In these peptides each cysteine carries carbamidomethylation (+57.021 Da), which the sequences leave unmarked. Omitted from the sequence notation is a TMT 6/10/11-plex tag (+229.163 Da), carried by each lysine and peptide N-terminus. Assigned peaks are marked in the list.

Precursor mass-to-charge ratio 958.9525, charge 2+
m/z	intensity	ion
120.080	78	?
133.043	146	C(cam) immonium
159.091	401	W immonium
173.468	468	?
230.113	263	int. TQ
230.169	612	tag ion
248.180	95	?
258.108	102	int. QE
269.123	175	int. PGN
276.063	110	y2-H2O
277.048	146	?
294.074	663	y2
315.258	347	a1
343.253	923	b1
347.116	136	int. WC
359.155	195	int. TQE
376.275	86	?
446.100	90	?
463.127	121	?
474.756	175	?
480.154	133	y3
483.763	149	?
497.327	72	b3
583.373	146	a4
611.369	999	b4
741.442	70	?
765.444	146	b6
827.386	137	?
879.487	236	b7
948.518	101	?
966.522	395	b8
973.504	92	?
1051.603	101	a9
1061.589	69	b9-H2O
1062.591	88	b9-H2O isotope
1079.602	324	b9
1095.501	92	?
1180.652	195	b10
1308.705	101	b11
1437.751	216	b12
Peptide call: IPGNPGNSITQEWCD, very strong, 99%
Intensity explained: 79% | Cleavages seen: 11 of 14 | Measured neutral mass: 1915.890 Da | Residues the ladder does not order: P2-G3, P5-G6, C14-D15

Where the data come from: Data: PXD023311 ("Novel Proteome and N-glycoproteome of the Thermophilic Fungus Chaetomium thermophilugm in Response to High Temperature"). The sample comes from Thermochaetoides thermophila. The sample: strain: CGMCC 3.17990; material: mycelium; medium: CCM medium; time: 3 days growth; temperature: 30, 50 and 55 °C mixed in one TMT set; fraction: 11. Enzymatic digestion was performed using trypsin. The spectra come from Q Exactive Plus, and fragmentation was by HCD.